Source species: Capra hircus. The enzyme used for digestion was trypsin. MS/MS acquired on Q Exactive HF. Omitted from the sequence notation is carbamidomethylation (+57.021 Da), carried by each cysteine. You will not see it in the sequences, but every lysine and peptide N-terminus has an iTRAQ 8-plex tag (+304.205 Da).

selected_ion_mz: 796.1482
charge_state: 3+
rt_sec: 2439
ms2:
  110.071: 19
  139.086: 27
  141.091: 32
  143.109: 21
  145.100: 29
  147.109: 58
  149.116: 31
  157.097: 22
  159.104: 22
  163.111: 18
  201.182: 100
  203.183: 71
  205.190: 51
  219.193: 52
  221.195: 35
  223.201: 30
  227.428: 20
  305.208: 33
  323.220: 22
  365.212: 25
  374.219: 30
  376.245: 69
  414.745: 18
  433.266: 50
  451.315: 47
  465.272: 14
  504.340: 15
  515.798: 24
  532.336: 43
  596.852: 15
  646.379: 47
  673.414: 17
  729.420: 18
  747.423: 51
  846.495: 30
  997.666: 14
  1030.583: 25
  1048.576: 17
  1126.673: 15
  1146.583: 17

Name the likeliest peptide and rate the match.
{"AGVNTVTTLVENKK": "near certain, 99%"}

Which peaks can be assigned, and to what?
376.25 b_1, 747.42 b_5, 433.27 b_2, 646.38 b_4, 451.32 y_1, 532.34 b_3, 305.21 tag ion, 846.50 b_6, 1030.58 b_8-H2O, 729.42 b_5-H2O, 1048.58 b_8, 504.34 a_3, 1126.67 y_4, 997.67 y_3

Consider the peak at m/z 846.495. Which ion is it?
The peak at m/z 846.495 is b_6: the first 6 residues (AGVNTV), charge 1+.

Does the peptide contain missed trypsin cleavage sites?
The sequence shows 1: after K13.

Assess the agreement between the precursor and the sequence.
Against the calculated m/z of 796.1526, the error is -5.5 ppm.

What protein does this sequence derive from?
60S ribosomal protein L7a (A0A8C2R2G3), residues 140 to 153 (not unique: other genes encoding it, 2).